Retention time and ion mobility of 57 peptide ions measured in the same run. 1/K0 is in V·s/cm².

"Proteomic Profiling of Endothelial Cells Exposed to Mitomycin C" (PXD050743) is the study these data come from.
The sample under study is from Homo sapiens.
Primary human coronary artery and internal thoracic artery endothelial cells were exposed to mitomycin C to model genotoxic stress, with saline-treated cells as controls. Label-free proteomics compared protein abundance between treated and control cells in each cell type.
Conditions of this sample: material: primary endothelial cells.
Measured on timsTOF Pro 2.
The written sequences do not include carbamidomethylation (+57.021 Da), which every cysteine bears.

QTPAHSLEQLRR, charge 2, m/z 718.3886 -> 1/K0 1.049, RT 43.5 min
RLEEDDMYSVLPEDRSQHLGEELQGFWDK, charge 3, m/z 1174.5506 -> 1/K0 1.149, RT 46.9 min
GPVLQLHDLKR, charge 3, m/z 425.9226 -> 1/K0 0.757, RT 20.4 min
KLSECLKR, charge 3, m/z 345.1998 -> 1/K0 0.688, RT 7.3 min
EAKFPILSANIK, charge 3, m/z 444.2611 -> 1/K0 0.797, RT 37.4 min
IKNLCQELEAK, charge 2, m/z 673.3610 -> 1/K0 1.003, RT 19.8 min
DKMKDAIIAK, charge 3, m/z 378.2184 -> 1/K0 0.726, RT 11.1 min
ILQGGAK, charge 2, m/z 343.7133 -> 1/K0 0.696, RT 6.9 min
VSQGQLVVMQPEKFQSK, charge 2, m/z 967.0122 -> 1/K0 1.243, RT 28.8 min
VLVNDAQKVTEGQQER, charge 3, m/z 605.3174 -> 1/K0 0.896, RT 14.8 min
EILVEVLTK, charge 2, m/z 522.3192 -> 1/K0 0.844, RT 42.9 min
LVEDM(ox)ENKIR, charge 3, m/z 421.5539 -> 1/K0 0.747, RT 9.9 min
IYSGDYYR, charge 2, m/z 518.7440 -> 1/K0 0.888, RT 14.1 min
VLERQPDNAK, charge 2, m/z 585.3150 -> 1/K0 0.908, RT 6.5 min
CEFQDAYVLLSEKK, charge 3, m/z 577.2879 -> 1/K0 0.888, RT 39.2 min
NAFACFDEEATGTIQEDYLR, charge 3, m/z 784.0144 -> 1/K0 1.023, RT 51.0 min
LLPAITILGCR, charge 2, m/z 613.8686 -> 1/K0 0.933, RT 53.9 min
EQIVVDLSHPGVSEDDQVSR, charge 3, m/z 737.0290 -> 1/K0 0.900, RT 31.8 min
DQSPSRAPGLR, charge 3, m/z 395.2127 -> 1/K0 0.737, RT 9.2 min
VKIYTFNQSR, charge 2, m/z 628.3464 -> 1/K0 0.925, RT 19.3 min
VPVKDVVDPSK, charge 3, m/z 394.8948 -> 1/K0 0.751, RT 14.4 min
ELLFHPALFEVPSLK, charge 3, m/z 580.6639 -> 1/K0 0.868, RT 58.6 min
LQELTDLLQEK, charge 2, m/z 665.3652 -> 1/K0 0.969, RT 44.2 min
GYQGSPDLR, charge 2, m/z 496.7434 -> 1/K0 0.832, RT 11.5 min
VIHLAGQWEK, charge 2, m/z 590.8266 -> 1/K0 0.921, RT 22.5 min
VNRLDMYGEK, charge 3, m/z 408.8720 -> 1/K0 0.710, RT 13.9 min
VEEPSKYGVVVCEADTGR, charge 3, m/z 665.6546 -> 1/K0 0.867, RT 21.7 min
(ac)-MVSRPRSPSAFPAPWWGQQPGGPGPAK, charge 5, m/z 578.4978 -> 1/K0 0.901, RT 11.0 min
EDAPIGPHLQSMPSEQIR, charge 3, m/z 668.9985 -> 1/K0 0.881, RT 30.6 min
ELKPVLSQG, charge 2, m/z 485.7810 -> 1/K0 0.827, RT 19.2 min
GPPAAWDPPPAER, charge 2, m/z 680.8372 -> 1/K0 0.924, RT 22.4 min
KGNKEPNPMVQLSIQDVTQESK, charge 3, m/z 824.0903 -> 1/K0 0.961, RT 34.7 min
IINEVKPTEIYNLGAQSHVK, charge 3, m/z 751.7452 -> 1/K0 1.027, RT 32.7 min
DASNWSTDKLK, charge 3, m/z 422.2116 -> 1/K0 0.731, RT 15.5 min
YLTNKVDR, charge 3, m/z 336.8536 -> 1/K0 0.675, RT 8.3 min
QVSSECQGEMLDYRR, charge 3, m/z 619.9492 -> 1/K0 0.894, RT 16.7 min
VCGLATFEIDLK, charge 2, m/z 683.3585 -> 1/K0 0.979, RT 51.1 min
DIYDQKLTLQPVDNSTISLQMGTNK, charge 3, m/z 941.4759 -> 1/K0 1.019, RT 48.5 min
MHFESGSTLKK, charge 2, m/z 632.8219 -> 1/K0 0.926, RT 10.3 min
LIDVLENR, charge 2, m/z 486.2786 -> 1/K0 0.851, RT 29.9 min
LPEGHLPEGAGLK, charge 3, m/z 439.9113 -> 1/K0 0.729, RT 21.9 min
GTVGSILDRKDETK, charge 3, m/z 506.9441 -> 1/K0 0.785, RT 14.4 min
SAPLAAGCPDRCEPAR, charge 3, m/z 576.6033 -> 1/K0 0.836, RT 12.1 min
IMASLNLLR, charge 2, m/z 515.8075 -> 1/K0 0.848, RT 44.0 min
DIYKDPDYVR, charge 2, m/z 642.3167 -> 1/K0 0.943, RT 16.9 min
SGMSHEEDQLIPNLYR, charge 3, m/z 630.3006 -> 1/K0 0.859, RT 36.9 min
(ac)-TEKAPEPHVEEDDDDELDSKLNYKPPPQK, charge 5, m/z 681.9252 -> 1/K0 0.973, RT 24.8 min
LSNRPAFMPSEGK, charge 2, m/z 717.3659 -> 1/K0 0.993, RT 18.9 min
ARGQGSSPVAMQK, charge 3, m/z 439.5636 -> 1/K0 0.710, RT 8.1 min
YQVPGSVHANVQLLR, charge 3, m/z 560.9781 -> 1/K0 0.845, RT 32.9 min
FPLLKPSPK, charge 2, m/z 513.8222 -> 1/K0 0.890, RT 24.4 min
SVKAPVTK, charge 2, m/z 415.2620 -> 1/K0 0.793, RT 7.0 min
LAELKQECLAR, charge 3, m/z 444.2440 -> 1/K0 0.778, RT 16.4 min
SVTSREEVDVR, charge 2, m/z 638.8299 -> 1/K0 0.955, RT 9.9 min
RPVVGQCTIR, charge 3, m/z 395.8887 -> 1/K0 0.719, RT 10.9 min
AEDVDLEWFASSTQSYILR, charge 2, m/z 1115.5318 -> 1/K0 1.258, RT 59.8 min
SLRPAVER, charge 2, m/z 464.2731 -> 1/K0 0.860, RT 9.0 min